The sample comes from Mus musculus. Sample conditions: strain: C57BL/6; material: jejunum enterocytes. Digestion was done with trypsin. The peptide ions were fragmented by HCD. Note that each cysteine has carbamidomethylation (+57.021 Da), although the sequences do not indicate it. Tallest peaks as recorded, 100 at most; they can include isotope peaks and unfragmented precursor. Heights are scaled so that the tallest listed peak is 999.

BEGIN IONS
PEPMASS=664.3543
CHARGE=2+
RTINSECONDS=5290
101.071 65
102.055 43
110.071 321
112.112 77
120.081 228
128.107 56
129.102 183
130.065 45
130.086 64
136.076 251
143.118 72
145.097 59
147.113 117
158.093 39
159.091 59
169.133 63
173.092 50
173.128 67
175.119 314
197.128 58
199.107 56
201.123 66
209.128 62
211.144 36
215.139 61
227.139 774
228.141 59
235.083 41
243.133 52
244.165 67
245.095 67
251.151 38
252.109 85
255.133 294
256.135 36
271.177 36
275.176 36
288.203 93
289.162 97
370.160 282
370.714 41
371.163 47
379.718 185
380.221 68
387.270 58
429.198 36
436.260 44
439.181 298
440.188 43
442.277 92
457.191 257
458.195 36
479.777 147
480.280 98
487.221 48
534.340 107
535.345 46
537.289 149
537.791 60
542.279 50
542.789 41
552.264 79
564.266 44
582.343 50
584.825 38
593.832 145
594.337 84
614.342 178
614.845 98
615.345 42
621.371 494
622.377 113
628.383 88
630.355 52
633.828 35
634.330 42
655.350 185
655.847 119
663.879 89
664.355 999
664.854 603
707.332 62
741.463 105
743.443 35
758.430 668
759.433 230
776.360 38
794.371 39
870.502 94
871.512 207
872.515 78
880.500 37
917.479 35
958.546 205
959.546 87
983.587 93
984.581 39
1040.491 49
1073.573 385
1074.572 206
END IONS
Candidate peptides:
1. [+26.0157]-DLDSLHSFVLR: strong
Intensity explained: 74% | Bonds covered: 10 of 10 | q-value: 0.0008 | Order not fixed by the main ion series: none
What each peak is: immonium H (110.07) | immonium F (120.08) | y1-NH3 (158.09) | int SL-CO (173.13) | y1 (175.12) | int SL (201.12) | a2 (227.14) | a2 isotope (228.14) | int LH (251.15) | b2 (255.13) | b2 isotope (256.14) | y2-NH3 (271.18) | y2 (288.20) | b3 (370.16) | y6-H2O^2 (370.71) | b3 isotope (371.16) | y6^2 (379.72) | y6^2 isotope (380.22) | y3 (387.27) | a4 (429.20) | y7^2 (436.26) | b4-H2O (439.18) | b4-H2O isotope (440.19) | b4 (457.19) | b4 isotope (458.20) | y8^2 (479.78) | y8^2 isotope (480.28) | y4 (534.34) | y4 isotope (535.35) | y9^2 (537.29) | y9^2 isotope (537.79) | b5-H2O (552.26) | y10-H2O^2 (584.83) | y10^2 (593.83) | y10^2 isotope (594.34) | y5 (621.37) | y5 isotope (622.38) | prec-H2O^2 (655.35) | prec-H2O^2 isotope (655.85) | prec^2 (664.36) | prec^2 isotope (664.85) | b6 (707.33) | y6 (758.43) | y6 isotope (759.43) | b7-H2O (776.36) | b7 (794.37) | y7 (871.51) | y7 isotope (872.52) | y8 (958.55) | y8 isotope (959.55) | y9 (1073.57) | y9 isotope (1074.57)